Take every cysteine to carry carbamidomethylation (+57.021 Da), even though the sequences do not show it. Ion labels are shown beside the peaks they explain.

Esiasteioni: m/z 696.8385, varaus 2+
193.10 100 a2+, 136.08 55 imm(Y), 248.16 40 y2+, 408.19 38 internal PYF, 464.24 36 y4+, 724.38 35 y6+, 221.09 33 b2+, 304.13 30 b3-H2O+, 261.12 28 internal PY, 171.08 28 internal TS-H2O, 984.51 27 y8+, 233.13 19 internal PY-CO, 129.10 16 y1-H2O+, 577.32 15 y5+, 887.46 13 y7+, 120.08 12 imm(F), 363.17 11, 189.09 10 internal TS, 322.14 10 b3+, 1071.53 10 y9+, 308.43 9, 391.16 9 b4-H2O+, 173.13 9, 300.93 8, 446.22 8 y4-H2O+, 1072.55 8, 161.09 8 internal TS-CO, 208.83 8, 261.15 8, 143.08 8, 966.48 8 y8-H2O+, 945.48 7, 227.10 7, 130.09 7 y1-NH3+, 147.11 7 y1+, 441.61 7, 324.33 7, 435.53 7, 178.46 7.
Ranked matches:
1) GYTSPYFITDTK	0.99
Modified residues: none | Mass error: +1.1 ppm | Explained intensity: 84% | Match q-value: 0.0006 | Source protein: Chaperonin (HSP60, A0A8H4MKX3) | Observed mass: 1391.662 Da

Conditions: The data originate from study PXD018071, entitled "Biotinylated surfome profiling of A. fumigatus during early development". Sample organism: Aspergillus fumigatus CEA10. Conditions of this sample: strain: CEA10; extract: SDS buffer extract. Peptides were produced with trypsin as the protease. The experiment used Q Exactive HF as its mass spectrometer.